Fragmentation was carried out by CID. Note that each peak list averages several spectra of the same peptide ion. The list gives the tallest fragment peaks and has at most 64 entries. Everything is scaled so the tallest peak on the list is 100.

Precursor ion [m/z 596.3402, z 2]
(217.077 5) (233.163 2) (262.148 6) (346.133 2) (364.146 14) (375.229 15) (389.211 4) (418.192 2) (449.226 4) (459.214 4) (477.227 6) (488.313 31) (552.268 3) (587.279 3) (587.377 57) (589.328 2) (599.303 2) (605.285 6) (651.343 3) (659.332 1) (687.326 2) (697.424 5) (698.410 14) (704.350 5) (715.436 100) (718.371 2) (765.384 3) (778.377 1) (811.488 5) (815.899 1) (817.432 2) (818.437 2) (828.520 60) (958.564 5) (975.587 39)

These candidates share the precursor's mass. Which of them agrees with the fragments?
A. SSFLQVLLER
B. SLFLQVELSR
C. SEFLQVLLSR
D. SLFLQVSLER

C, that is, SEFLQVLLSR.

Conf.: 0.99
Peaks accounted for: y2 (262.148), y3 (375.229), y4 (488.313), y5 (587.377), y6 (715.436), y7 (828.520), y8 (975.587), b2 (217.077), b3 (364.146), b4 (477.227), b5 (605.285), b6 (704.350), b7 (817.432), y6-H2O (697.424), y6-NH3 (698.410), y7-NH3 (811.488), y8-NH3 (958.564), b3-H2O (346.133), b4-H2O (459.214), b5-H2O (587.279), b6-NH3 (687.326), a4 (449.226), int(FLQ) (389.211), b7 M+1 (818.437)